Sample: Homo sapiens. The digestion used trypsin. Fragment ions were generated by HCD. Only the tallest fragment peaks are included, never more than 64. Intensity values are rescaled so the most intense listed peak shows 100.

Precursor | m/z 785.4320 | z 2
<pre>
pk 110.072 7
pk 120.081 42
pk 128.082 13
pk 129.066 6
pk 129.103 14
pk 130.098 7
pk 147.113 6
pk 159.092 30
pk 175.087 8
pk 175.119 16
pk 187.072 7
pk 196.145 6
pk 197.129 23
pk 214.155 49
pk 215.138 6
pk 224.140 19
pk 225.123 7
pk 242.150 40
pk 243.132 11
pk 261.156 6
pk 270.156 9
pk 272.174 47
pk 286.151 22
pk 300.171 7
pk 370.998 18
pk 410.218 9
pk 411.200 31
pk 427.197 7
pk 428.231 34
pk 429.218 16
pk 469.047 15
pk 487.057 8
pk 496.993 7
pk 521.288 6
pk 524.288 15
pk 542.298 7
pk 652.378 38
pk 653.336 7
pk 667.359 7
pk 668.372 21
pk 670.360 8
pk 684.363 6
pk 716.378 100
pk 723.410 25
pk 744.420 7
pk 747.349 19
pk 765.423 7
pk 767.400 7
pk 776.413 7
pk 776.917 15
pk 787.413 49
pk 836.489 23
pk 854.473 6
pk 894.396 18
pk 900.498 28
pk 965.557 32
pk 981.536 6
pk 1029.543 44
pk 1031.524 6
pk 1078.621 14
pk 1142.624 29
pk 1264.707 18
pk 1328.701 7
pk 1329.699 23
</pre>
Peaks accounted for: y6 at 716.378, a2 at 214.155, y7 at 787.413, y2 at 272.174, y9 at 1029.543, b2 at 242.150, y6-CH4SO at 652.378, b3 at 428.231, b3-NH3 at 411.200, immonium W at 159.092, y10 at 1142.624, y8 at 900.498, b2-H2O at 224.140, y11-CH4SO at 1264.707, y1 at 175.119, p-NH3++ at 776.917, b4-NH3 at 524.288, y10-CH4SO at 1078.621, internal IE at 243.132, b3-H2O at 410.218, b5 at 670.360, y11 at 1328.701, b2-NH3 at 225.123, internal LW at 300.171, internal LWIE at 542.298, b5-NH3 at 653.336, b6-H2O at 765.423, b7 at 854.473, internal IE-CO at 215.138
Matches:
  QLWIELAPLSM[Oxidation]PR (high)
Calculated mass: 1568.8385 Da; Bond coverage: 8 of 12; Protein: Gigaxonin (GAN, Q9H2C0); Protein positions: 304-316; Precursor neutral mass: 1568.849 Da; Order taken from the database: Q1-L2, P8-M11